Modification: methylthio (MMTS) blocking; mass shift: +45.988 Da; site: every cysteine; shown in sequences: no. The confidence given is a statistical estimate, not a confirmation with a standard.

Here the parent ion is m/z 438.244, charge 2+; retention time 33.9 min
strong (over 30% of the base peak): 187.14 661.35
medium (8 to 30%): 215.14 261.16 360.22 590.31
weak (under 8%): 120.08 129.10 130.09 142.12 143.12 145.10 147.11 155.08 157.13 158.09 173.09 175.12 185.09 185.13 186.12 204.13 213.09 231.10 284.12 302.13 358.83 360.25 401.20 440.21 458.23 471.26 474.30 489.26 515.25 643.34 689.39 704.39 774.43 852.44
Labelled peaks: 147.11 (y1 +K), 204.13 (y2 +G), 261.16 (y3 +G), 360.22 (y4 +V), 489.26 (y5 +E), 590.31 (y6 +T), 661.35 (y7 +A), 774.43 (y8 +L), 215.14 (b2 +TL), 129.10 (y1-H2O), 130.09 (y1-NH3), 186.12 (y2-H2O), 471.26 (y5-H2O), 643.34 (y7-H2O), 187.14 (a2), 145.10 (internal AT-CO), 155.08 (internal AT-H2O), 157.13 (internal LA-CO), 173.09 (internal AT), 185.13 (internal LA), 213.09 (internal TE-H2O), 231.10 (internal TE), 284.12 (internal ATE-H2O), 302.13 (internal ATE), 401.20 (internal ATEV)
Hits:
  TLATEVGGK [confident, 99%]
Monoisotopic mass: 874.4760 Da | Cleavages seen: 8 of 8 | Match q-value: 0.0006 | From protein: MPN domain-containing protein (AXG93_2930s1010, A0A176VQB3) | Species: Marchantia polymorpha | Neutral mass: 874.473 Da | Peptide ends: one end was not made by the enzyme

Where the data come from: The analysed material came from Marchantia polymorpha. Protease used: trypsin. Setup: Orbitrap Exploris 480, HCD.